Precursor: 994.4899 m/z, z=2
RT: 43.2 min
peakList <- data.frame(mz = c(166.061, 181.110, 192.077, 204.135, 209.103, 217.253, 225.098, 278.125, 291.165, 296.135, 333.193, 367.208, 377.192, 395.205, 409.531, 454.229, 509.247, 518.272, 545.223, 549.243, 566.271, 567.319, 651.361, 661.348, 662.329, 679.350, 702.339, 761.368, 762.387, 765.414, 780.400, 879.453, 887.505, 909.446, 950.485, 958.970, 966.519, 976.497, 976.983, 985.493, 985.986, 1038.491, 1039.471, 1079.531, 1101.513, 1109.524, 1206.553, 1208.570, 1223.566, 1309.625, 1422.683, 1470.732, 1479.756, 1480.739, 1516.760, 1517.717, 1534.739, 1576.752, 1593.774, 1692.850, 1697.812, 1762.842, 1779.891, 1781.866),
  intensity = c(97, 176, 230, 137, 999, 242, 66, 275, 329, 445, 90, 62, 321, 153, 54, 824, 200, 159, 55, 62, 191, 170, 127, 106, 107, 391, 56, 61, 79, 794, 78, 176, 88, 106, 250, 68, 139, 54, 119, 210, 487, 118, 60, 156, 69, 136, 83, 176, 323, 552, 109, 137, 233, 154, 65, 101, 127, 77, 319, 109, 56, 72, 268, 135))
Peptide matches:
* AHSVNGITEEANPTIYSGK, firm
Monoisotopic mass: 1986.9647 Da | Error: +0.3 ppm | Bond coverage: 16 of 18 | Protein match: Cold shock domain-containing protein E1 (Csde1, Q91W50) | Taxon: Mus musculus | Neutral mass: 1986.965 Da | Order not shown by the fragments: P13-T14, G18-K19
Assigned peaks:
  209.103 b2
  454.229 y4
  765.414 y7
  1309.625 y12
  985.986 prec-NH3²⁺
  296.135 b3
  679.350 b7
  291.165 y3
  1223.566 b12
  377.192 b4-H2O
  1593.774 y15
  278.125 b3-H2O
  1779.891 y17
  950.485 y9
  1479.756 y14
  985.493 prec-H2O²⁺
  509.247 b5
  566.271 b6
  879.453 y8
  181.110 a2
  1208.570 y11
  567.319 y5
  1079.531 y10
  395.205 b4
  204.135 y2
  1109.524 b11
  651.361 a7
  1534.739 b15
  1038.491 b10
  1422.683 y13
  1692.850 y16
  662.329 b7-NH3
  909.446 b9
  661.348 b7-H2O
  1517.717 b15-NH3
  1206.553 b12-NH3
  762.387 b8-H2O
  780.400 b8
  1576.752 y15-NH3
  1762.842 y17-NH3
  958.970 y18²⁺
  225.098 int(HS)
  1516.760 b15-H2O
  549.243 b6-NH3
  367.208 a4
  702.339 b14-H2O²⁺
  1697.812 b16

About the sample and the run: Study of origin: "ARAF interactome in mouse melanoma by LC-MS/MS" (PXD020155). Organism(s): Mus musculus. Recorded for this sample: strain: NRAS-mutated mouse melanoma cells; material: cultured melanoma cells; medium: HAM F-12 with 10% fetal bovine serum; extract: anti-ARAF immunoprecipitation, on-bead tryptic digest. Proteins were subjected to digestion with trypsin. Fragmentation was carried out by HCD, with Q Exactive HF-X as the instrument.